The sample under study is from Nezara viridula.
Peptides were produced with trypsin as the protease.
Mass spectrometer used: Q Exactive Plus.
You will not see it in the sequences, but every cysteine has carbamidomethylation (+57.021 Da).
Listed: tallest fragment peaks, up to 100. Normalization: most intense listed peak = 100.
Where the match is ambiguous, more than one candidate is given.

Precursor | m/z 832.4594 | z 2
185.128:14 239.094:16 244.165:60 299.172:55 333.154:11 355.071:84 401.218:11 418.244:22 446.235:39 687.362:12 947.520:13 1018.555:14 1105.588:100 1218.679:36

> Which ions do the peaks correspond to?
b2 (185.128), y2 (244.165), b3 (299.172), int(ANF) (333.154), a4 (418.244), b4 (446.235), y6 (687.362), y8 (947.520), y9 (1018.555), b10 (1105.588), b11 (1218.679)

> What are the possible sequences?
LANFLSAFLQISDPK
Confidence: very high

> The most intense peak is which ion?
The peak at m/z 1105.588 is assigned to b10, which represents the first 10 residues (LANFLSAFLQ), charge 1+.

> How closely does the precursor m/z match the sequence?
A theoretical m/z of 832.4563 puts the error at +3.7 ppm.

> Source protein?
GPR158/179 extracellular domain-containing protein (NEZAVI_LOCUS9635, A0A9P0HE54), residues 494 to 508.